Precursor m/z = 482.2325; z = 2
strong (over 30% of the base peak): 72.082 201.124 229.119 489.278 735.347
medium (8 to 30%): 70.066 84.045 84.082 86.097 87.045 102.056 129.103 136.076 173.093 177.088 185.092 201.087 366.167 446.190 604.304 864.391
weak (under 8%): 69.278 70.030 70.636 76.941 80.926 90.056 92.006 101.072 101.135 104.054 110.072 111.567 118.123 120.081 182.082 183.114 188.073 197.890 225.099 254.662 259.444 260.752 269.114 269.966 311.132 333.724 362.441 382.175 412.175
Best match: VEMDTRAAA
How sure: high
Modifications: none | Monoisotopic mass: 962.4491 Da | Matched intensity: 59% | Cleavages seen: 5 of 8 | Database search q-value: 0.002 | Organism: Homo sapiens | Neutral mass: 962.450 Da | Order not fixed by the main ion series: T5-A8
Peak identities: 72.082 immonium V | 735.347 y7+ | 201.124 a2+ | 489.278 y5+ | 229.119 b2+ | 102.056 immonium E | 604.304 y6+ | 84.045 immonium E-H2O | 864.391 y8+ | 90.056 y1+ | 104.054 immonium M

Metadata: This sample is of Homo sapiens origin. Experimental condition: material: ovarian tumor tissue; clinical group: high-grade serous ovarian carcinoma; extract: MHC class I immunoprecipitated peptides (W6/32). These are peptides measured without any protease digest. The experiment used Q Exactive HF as its mass spectrometer.